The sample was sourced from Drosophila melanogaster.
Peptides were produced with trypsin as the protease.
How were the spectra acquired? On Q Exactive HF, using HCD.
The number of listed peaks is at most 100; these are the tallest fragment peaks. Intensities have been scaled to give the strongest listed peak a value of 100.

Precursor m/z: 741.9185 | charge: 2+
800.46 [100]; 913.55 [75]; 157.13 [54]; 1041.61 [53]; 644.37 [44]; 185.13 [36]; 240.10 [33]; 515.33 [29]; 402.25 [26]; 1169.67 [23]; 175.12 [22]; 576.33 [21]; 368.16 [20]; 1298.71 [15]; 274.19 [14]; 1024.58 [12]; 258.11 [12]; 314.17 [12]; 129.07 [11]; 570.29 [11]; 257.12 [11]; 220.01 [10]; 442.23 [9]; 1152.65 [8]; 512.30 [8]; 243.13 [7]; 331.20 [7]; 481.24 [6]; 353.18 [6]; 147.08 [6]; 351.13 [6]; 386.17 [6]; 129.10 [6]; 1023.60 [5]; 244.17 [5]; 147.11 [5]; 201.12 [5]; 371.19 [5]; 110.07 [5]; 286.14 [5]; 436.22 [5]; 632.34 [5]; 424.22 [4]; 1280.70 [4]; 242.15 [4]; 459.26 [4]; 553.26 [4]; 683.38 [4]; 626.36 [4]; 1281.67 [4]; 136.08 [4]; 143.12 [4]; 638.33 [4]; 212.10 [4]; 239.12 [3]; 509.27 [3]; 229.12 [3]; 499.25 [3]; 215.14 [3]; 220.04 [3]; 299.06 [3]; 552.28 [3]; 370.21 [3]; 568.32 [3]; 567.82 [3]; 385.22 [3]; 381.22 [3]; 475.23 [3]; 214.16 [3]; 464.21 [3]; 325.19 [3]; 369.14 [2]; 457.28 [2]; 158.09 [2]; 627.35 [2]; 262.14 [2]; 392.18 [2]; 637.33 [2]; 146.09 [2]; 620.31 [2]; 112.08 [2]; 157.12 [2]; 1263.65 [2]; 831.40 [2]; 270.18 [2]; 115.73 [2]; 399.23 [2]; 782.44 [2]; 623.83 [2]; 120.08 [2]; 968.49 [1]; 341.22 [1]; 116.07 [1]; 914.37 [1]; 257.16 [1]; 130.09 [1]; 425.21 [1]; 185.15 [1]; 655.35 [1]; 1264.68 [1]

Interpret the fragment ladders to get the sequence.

With m/z 741.9185 and charge 2+, the precursor has a neutral mass of 1481.822 Da.

y fragments, read from the C-terminus, starting with one water and one proton (19.018):
y1 175.12: +156.10 = R
y2 274.19: +99.07 = V
y3 402.25: +128.06 = Q
y4 515.33: +113.08 = L/I
y5 644.37: +129.04 = E
y(n) 800.46: +156.09 = perhaps R, or G + V (order unknown)
y(n) 913.55: +113.09 = L/I
y(n) 1041.61: +128.06 = Q
y(n) 1169.67: +128.06 = Q
y(n) 1298.71: +129.04 = E
Delta mass, final y ion to intact peptide (MH+): 184.12 = perhaps A + L/I (order unknown)

b ions in order from the N-terminus, measured from a proton (1.007):
b2 185.13: +184.12 = perhaps A + L/I (order unknown)
b3 314.17: +129.04 = E
b4 442.23: +128.06 = Q
b5 570.29: +128.06 = Q
b6 683.38: +113.09 = L/I

Partial sequence: <gap 184.12>EQQL<gap 156.09>ELQVR. Mass does not tell L from I, so L stands for either.

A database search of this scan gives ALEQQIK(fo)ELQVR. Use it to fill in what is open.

AL accounts for the 184.12 gap (calc. 184.121).
K(fo) accounts for the 156.09 gap (calc. 156.090).
Its calculated mass is 1481.820 Da, and the precursor gives 1481.822.

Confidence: 90%
Assignments: y6 800.46, y7 913.55, a2 157.13, y8 1041.61, y5 644.37, b2 185.13, internal-EQ-18 240.10, y4 515.33, y3 402.25, y9 1169.67, y1 175.12, y9-18^2+ 576.33, internal-EQQ-18 368.16, y10 1298.71, y2 274.19, y8-17 1024.58, internal-EQ 258.11, b3 314.17, b5 570.29, internal-QQ 257.12, b4 442.23, y9-17 1152.65, y8-18^2+ 512.30, internal-LE 243.13, internal-LEQ-18 353.18, internal-EQQ 386.17, y8-18 1023.60, internal-LEQ 371.19, internal-K(fo)E 286.14, b4-18 424.22, y10-18 1280.70, internal-QI 242.15, b5-17 553.26, b6 683.38, y5-18 626.36, internal-LEQQ 499.25, internal-LE-28 215.14, b5-18 552.28, internal-QQI 370.21, y3-17 385.22, internal-IK(fo)E-18 381.22, internal-QI-28 214.16, y7^2+ 457.28, y1-17 158.09, y5-17 627.35, internal-IK(fo) 270.18, internal-IK(fo)E 399.23, internal-LQV 341.22, y2-17 257.16